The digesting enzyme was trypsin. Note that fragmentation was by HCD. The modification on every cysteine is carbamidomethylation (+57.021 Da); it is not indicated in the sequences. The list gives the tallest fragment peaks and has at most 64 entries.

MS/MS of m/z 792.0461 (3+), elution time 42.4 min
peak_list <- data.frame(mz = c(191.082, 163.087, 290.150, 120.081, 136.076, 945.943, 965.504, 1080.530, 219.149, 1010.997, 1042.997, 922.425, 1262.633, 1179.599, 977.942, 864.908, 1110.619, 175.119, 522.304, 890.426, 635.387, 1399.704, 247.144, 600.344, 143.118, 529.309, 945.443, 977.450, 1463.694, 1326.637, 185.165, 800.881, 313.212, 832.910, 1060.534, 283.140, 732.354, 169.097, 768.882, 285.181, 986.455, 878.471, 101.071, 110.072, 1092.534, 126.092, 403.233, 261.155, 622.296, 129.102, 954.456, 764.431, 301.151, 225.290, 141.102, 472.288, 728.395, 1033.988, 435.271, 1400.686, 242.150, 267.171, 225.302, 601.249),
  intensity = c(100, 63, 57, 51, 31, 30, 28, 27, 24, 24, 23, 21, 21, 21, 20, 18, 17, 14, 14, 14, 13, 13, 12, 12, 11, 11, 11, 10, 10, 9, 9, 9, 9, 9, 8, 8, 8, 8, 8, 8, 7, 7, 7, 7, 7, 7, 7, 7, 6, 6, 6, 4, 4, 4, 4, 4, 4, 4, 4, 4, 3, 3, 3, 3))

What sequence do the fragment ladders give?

The uncharged mass of the precursor at m/z 792.0461 (3+) is 2373.116 Da.

y-ion ladder, read starting at the C-terminus, from H2O plus a proton (19.018):
y1 175.119: +156.101 = R
y3 435.271: +260.152 = maybe F + L/I; order not shown
y4 522.304: +87.033 = S
y5 635.387: +113.083 = L/I
y6 764.431: +129.044 = E
y7 878.471: +114.040 = N
y8 965.504: +87.033 = S
y9 1080.530: +115.026 = D
y10 1179.599: +99.069 = V
y11 1326.637: +147.038 = M(+15.99)
y12 1463.694: +137.057 = H
Subtract the last y ion from the whole peptide (MH+): 910.43 = a stretch that the mass alone does not identify

In the b series, reading runs from the N-terminus and begins at a proton (1.007):
b1 191.082: +190.075 = F with the terminal +43.01
b2 290.150: +99.068 = V
b3 403.233: +113.083 = L/I

Across the two ladders, b 403.233 to the complement of y 1463.694: 508.20 = a stretch that the mass alone does not identify

Partial sequence: (carb)-FVL[gap 508.20]HM(ox)VDSNELS[gap 260.152]R. Read L as L or I.

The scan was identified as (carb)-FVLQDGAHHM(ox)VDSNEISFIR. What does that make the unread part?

QDGAH accounts for the 508.20 gap (calc. 508.203).
FI accounts for the 260.152 gap (calc. 260.152).
The peptide's calculated mass is 2373.117 Da.

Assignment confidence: 0.90
Fragment assignments:
191.082  b1
163.087  a1
290.150  b2
120.081  immonium F
965.504  y8
1080.530  y9
1010.997  y18-CH4SO++
1042.997  y18++
922.425  y16++
1262.633  y11-CH4SO
1179.599  y10
977.942  y17-NH3++
864.908  y15++
175.119  y1
522.304  y4
890.426  y16-CH4SO++
635.387  y5
1399.704  y12-CH4SO
977.450  y17-H2O++
1463.694  y12
1326.637  y11
800.881  y13++
832.910  y15-CH4SO++
1060.534  y19-CH4SO++
732.354  y12++
768.882  y13-CH4SO++
986.455  y17++
878.471  y7
101.071  immonium Q
110.072  immonium H
1092.534  y19++
403.233  b3
954.456  y17-CH4SO++
764.431  y6
1033.988  y18-H2O++
435.271  y3
242.150  LQ internal